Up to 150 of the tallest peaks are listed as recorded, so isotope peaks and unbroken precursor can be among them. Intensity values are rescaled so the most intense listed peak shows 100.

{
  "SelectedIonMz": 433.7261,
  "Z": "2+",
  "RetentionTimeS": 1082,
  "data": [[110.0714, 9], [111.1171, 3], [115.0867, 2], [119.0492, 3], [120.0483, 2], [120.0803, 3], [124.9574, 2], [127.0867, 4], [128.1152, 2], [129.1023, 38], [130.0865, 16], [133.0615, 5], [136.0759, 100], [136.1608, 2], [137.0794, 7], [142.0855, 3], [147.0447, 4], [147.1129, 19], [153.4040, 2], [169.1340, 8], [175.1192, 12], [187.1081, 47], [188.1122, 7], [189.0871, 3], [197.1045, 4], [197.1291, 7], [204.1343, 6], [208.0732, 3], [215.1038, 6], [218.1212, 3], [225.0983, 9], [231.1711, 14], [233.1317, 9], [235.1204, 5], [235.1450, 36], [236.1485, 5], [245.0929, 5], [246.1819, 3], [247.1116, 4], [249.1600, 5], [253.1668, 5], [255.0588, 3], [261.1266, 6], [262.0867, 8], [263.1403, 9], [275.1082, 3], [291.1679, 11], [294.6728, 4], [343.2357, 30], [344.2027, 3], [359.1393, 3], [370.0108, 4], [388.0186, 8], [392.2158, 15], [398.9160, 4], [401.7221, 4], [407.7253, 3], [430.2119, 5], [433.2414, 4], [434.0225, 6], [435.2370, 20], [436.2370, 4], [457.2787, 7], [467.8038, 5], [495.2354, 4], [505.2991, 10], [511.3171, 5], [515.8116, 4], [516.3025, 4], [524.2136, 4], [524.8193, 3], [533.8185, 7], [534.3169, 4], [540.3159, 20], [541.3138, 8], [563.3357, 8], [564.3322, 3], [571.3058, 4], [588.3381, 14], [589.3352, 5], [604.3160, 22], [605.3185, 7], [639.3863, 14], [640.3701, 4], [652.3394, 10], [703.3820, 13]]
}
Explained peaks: 147.11 = y1 +K, 246.18 = y2 +V, 343.24 = y3 +P, 457.28 = y4 +N, 604.32 = y5 +M[Oxidation], 703.38 = y6 +V, 263.14 = b2 +YV, 524.21 = b4 +M[Oxidation]N, 129.10 = y1-H2O, 130.09 = y1-NH3, 540.32 = y5-CH4SO, 639.39 = y6-CH4SO, 235.15 = a2, 359.14 = internal M[Oxidation]NP, 136.08 = immonium Y, 137.08 = immonium Y 13C, 236.15 = a2 13C, 605.32 = y5 13C
Putative peptide: YVM[Oxidation]NPVK
Probability correct: 99%
Alternative assignments: n/a
Formula: C39H63N9O11S; Calculated mass: 865.4368 Da; Matched intensity: 45%; Cleavages seen: 6 of 6; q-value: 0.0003; Precursor neutral mass: 865.438 Da

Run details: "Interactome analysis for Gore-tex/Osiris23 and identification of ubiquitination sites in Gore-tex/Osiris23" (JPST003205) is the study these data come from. Biological source: Drosophila melanogaster. Recorded for this sample: strain: Schneider 2 (S2) cells; material: cultured cells; medium: Sf-900II serum-free medium. Proteins were cut into peptides with trypsin.